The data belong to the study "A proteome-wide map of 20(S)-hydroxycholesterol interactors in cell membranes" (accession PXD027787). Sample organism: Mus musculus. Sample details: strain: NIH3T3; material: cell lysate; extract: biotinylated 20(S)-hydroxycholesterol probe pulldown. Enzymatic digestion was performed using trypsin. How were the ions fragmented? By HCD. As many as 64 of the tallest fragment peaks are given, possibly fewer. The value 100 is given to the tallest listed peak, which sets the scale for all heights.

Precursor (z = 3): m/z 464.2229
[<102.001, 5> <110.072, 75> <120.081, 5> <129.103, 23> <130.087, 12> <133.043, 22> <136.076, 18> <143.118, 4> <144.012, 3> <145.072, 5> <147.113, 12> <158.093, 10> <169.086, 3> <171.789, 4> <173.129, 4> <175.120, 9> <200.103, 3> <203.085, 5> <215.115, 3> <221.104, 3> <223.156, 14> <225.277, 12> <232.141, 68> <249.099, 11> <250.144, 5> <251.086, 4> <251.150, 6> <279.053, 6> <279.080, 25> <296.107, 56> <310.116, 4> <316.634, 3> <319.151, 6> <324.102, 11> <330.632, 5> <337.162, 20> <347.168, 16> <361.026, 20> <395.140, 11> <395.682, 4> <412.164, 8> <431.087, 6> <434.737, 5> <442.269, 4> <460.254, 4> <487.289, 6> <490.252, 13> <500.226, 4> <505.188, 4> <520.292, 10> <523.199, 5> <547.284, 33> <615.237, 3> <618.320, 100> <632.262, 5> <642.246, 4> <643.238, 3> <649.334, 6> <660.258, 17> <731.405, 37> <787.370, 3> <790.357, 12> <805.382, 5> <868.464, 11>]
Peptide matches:
* C(cam)YAQHIASIDGR, probability 0.99
Modifications: carbamidomethylation on C1 | Formula: C58H91N19O19S | Intensity explained: 70% | Backbone bonds with an ion: 10 of 11 | Protein match: Mitochondrial carrier homolog 2 (Mtch2, Q791V5) | Position in protein: 56-67 | Taxon: Mus musculus | Precursor neutral mass: 1389.647 Da | Termini: one end was not made by the enzyme | Order taken from the database: C1-Y2
Fragment matches: 110.072 = imm H, 133.043 = a1, 136.076 = imm Y, 158.093 = y1-NH3, 175.120 = y1, 200.103 = int(AQ), 215.115 = y2-NH3, 223.156 = int(HI-CO), 232.141 = y2, 251.150 = int(HI), 296.107 = a2, 324.102 = b2, 330.632 = b5²⁺, 337.162 = int(AQH), 347.168 = y3, 395.140 = b3, 434.737 = y8²⁺, 460.254 = y4, 490.252 = y9-NH3²⁺, 500.226 = int(YAQH), 505.188 = b4-H2O, 523.199 = b4, 547.284 = y5, 618.320 = y6, 632.262 = a5, 642.246 = b5-H2O, 643.238 = b5-NH3, 660.258 = b5, 731.405 = y7, 868.464 = y8